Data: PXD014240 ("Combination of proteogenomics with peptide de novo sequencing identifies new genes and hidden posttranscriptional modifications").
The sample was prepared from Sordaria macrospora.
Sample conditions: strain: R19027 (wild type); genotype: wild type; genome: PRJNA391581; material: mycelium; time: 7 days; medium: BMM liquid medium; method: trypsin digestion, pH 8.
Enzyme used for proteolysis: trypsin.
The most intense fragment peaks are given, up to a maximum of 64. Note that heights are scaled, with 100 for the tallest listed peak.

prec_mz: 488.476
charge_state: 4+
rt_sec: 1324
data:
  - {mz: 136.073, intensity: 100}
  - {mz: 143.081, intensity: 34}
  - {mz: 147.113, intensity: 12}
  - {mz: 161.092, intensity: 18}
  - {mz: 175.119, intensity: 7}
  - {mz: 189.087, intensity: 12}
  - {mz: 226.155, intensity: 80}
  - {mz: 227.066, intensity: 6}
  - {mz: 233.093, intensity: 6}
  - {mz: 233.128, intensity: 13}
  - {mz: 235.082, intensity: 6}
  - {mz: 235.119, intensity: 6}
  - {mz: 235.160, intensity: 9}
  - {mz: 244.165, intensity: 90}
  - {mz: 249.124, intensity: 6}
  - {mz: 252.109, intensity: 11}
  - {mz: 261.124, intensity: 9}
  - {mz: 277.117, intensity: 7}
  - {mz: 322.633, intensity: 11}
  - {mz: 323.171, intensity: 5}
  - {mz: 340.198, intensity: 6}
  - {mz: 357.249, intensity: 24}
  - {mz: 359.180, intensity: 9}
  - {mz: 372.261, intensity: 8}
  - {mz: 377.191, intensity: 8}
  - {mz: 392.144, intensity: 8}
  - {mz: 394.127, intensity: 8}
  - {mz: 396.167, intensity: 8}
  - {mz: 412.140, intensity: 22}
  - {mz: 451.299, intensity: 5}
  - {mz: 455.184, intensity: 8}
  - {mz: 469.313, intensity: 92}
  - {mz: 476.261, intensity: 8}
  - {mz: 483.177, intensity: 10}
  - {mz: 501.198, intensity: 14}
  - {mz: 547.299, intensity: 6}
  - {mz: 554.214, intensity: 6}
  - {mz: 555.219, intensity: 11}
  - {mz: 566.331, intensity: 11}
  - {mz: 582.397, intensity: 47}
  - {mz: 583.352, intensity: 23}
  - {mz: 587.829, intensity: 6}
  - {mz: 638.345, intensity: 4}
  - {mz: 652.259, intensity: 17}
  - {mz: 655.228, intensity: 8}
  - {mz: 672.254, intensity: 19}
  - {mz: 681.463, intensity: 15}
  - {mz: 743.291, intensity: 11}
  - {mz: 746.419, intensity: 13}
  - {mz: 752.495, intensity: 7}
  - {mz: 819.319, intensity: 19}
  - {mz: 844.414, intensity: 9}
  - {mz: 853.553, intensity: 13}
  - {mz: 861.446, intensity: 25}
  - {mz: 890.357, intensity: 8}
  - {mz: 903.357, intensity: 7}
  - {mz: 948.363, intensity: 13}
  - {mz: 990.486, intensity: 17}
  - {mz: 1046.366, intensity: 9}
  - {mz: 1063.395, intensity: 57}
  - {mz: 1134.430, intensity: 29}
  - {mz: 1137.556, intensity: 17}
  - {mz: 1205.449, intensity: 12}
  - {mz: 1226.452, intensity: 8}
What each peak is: 147.113 y1, 244.165 y2, 372.261 y3, 469.313 y4, 235.160 y4(2+), 583.352 y5, 746.419 y6, 861.446 y7, 990.486 y8, 1137.556 y9, 143.081 b2, 554.214 b5, 226.155 y2-18, 451.299 y4-18, 566.331 y5-17, 844.414 y7-17, 233.128 internal PY-28, 235.119 internal HP, 249.124 internal FE-28, 252.109 internal NH, 261.124 internal PY, 277.117 internal FE, 340.198 internal NPK, 392.144 internal FED, 412.140 internal C(cam)NH, 483.177 internal AC(cam)NH, 652.259 internal PYFED
Peptide: AAC(cam)NHPYFEDYNPKPK
Confidence: firm, 99%
Monoisotopic mass: 1949.8730 Da; Bond coverage: 11 of 15; Protein's organism: Sordaria macrospora; Measured neutral mass: 1949.875 Da; Order taken from the database: C3-H5, P6-Y7
Looks chimeric with: TSTSSM(ox)TAVPKPLK/3 at m/z 488.60, with 189.087 b2, 357.249 y3, 582.397 y5, 681.463 y6, 853.553 y8